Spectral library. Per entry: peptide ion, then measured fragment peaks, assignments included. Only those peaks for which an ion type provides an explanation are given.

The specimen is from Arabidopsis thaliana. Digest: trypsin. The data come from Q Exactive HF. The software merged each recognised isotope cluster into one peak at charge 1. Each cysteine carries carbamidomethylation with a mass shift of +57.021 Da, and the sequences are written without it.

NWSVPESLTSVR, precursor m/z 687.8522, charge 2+
159.092 6 "W immonium"
175.119 7 "y1"
187.144 2 "int LT-28"
199.108 2 "int PE-28"
201.123 2 "int SL"
215.139 2 "int LT"
227.102 4 "int PE"
273.134 31 "a2"
283.117 3 "b2-18"
284.102 7 "b2-17"
301.129 33 "b2"
370.151 40 "b3-18"
388.162 9 "b3"
469.219 9 "b4-18"
662.386 5 "y6"
791.421 2 "y7"
871.456 2 "y8-17"
888.479 100 "y8"
987.545 11 "y9"
1074.580 34 "y10"
1374.699 92 "precursor"
Confidence: 0.99

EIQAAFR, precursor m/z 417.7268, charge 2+
84.045 19 "E-18 immonium"
86.097 40 "L/I immonium"
101.071 58 "Q immonium"
102.055 9 "a1"
120.081 27 "F immonium"
158.092 3 "y1-17"
175.119 32 "y1"
200.102 2 "int QA"
215.139 98 "a2"
225.123 32 "b2-18"
242.149 9 "int IQ"
243.133 11 "b2"
296.663 6 "y5^2+"
322.187 36 "y2"
353.181 41 "b3-18"
376.198 2 "y3-17"
393.224 55 "y3"
424.216 7 "b4-18"
464.261 100 "y4"
575.295 31 "y5-17"
592.320 75 "y5"
Confidence: 0.99

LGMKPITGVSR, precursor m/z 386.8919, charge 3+
84.081 13 "K-17 immonium"
86.097 100 "L/I immonium"
141.066 5 "int TG-18"
143.118 6 "a2"
159.077 4 "int TG"
171.113 8 "b2"
175.119 10 "y1"
215.141 3 "int IT"
245.125 4 "y2-17"
260.145 6 "y5^2+"
262.151 13 "y2"
361.219 5 "y3"
418.240 37 "y4"
430.253 2 "b4"
499.308 8 "a5"
519.289 23 "y5"
527.299 2 "b5"
612.390 12 "a6"
632.373 2 "y6"
640.384 3 "b6"
711.411 4 "y7-18"
729.425 75 "y7"
857.520 17 "y8"
1045.585 19 "y10"
Confidence: 0.99

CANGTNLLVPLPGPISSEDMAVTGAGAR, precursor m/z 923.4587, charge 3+
211.145 3 "int PL"
303.177 2 "y3"
310.213 1 "int LVP"
329.092 1 "b3-17"
341.220 2 "int NLL"
365.218 5 "int PLPG"
374.214 2 "y4"
386.113 3 "b4-17"
431.237 7 "y5"
452.250 2 "int PGPIS"
487.161 4 "b5-17"
532.284 12 "y6"
575.358 2 "int PLPGPI"
601.203 6 "b6-17"
631.353 8 "y7"
702.390 8 "y8"
714.287 49 "b7-17"
799.384 3 "y17-18^2+"
827.370 15 "b8-17"
833.435 6 "y9"
926.442 4 "b9-17"
948.458 10 "y10"
1077.500 5 "y11"
1164.529 8 "y12"
1251.563 13 "y13"
1461.701 10 "y15"
1518.719 5 "y16"
1615.773 100 "y17"
1728.863 4 "y18"
1825.910 24 "y19"
1924.980 15 "y20"
Confidence: 0.99

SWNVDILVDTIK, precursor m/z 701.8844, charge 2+
129.102 8 "y1-18"
130.086 5 "y1-17"
147.113 10 "y1"
159.092 20 "W immonium"
186.124 16 "int NV-28"
201.123 7 "int DI-28"
214.119 9 "int NV"
215.139 5 "int TI"
229.120 4 "int DI"
246.124 92 "a2"
260.197 6 "y2"
274.118 100 "b2"
301.128 6 "int WN"
316.151 3 "int VDT"
328.188 5 "int VDI"
329.146 10 "int NVD"
342.203 6 "int DIL"
360.165 9 "a3"
361.244 14 "y3"
388.161 39 "b3"
429.235 3 "int LVDT"
441.272 6 "int VDIL"
459.235 6 "a4"
476.272 22 "y4"
487.228 9 "b4"
575.342 21 "y5"
585.230 4 "b5-17"
602.257 4 "b5"
688.425 30 "y6"
801.509 24 "y7"
916.536 75 "y8"
1015.608 28 "y9"
1112.623 10 "y10-17"
1129.647 71 "y10"
Confidence: 0.99